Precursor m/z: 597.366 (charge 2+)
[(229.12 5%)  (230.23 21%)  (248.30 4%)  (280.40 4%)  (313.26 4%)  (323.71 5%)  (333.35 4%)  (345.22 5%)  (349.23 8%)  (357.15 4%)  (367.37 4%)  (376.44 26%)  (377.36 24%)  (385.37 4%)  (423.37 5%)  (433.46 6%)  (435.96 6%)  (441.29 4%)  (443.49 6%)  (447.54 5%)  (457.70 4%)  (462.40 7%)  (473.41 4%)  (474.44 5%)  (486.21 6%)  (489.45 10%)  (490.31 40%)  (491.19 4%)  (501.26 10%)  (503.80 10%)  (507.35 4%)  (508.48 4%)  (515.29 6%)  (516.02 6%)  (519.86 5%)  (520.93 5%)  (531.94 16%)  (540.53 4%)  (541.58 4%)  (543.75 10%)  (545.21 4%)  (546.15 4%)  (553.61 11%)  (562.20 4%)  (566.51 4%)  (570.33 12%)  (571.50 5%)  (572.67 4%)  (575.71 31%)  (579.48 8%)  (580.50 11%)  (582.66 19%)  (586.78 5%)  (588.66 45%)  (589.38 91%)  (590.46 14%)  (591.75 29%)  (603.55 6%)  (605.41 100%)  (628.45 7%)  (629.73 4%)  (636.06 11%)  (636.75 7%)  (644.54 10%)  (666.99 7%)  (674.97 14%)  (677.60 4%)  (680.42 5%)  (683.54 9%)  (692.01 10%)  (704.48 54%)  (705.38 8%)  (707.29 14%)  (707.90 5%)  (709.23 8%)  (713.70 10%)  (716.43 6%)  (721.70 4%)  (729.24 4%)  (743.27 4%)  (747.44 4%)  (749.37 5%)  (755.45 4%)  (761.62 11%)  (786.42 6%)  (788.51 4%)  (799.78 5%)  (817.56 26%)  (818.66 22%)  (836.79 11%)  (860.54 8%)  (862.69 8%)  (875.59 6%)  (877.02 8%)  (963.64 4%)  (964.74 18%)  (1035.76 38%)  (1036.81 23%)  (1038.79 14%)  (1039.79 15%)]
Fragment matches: {"376.44": "y1 +K(+229.16)", "433.46": "y2 +G", "704.48": "y5 +LTG", "817.56": "y6 +L", "603.55": "b3 +(+229.16)-M(+15.99)LL", "761.62": "b5 +TG", "349.23": "a1", "462.40": "a2", "575.71": "a3", "490.31": "y3 or b2", "588.66": "precursor-H2O²⁺", "705.38": "y5 M+1"}
Hits:
* (+229.16)-M(+15.99)LLTGGK(+229.16): fair
* (+229.16)-TIM(+15.99)IGGK(+229.16): speculative

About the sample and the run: Taxon: Mus musculus. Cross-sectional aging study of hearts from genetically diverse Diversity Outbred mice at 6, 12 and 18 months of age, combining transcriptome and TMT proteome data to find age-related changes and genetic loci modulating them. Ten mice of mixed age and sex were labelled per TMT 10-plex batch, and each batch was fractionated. Protease for the digest: trypsin. Fragment spectra were generated by CID and measured on Orbitrap Fusion. Low-resolution MS/MS; allow 0.5 m/z on fragment masses.